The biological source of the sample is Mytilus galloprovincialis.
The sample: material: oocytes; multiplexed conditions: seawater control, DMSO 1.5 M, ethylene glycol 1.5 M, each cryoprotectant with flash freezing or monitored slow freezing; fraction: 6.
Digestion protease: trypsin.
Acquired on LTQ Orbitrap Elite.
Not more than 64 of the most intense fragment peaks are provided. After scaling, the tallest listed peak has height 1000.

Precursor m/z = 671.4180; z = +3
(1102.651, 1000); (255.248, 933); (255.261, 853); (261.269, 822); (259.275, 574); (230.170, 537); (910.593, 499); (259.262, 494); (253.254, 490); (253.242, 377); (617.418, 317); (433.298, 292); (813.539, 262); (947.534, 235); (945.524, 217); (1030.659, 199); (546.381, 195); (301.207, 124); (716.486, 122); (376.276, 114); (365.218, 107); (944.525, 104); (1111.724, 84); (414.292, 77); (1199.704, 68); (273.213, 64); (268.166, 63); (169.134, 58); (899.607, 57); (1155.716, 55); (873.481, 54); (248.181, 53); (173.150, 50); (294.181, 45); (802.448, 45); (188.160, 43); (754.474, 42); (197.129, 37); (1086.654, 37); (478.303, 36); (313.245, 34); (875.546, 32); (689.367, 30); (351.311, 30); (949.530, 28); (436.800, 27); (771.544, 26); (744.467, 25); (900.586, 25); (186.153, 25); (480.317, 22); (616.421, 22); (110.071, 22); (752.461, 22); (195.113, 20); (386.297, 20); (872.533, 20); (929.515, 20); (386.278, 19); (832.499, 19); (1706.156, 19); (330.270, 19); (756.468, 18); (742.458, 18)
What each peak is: 376.276 [y(1) +K[+229.1629]], 433.298 [y(2) +G], 546.381 [y(3) +L], 617.418 [y(4) +A], 716.486 [y(5) +V], 813.539 [y(6) +P], 910.593 [y(7) +P], 301.207 [b(1) +[+229.1629]-A], 414.292 [b(2) +L], 771.544 [b(3) +K[+229.1629]], 386.278 [b(3)²⁺], 900.586 [b(4) +E], 1102.651 [b(6) +SD], 1199.704 [b(7) +P], 273.213 [a(1)], 386.297 [a(2)], 268.166 [int(PVA)], 294.181 [int(PPV)], 365.218 [int(PPVA)], 478.303 [int(PPVAL)], 689.367 [int(K[+229.1629]ESD)], 230.170 [tag ion]
Proposed sequence: [+229.1629]-ALK[+229.1629]ESDPPVALGK[+229.1629]
ID confidence: 0.99
Modifications: a TMT 6/10/11-plex tag on the N-terminus, a TMT 6/10/11-plex tag on K3 and a TMT 6/10/11-plex tag on K13
Formula: C83[13C]12H161N18[15N]3O25
Monoisotopic mass: 2011.2286 Da
Precursor mass error: +1.8 ppm
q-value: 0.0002
Neutral mass: 2011.232 Da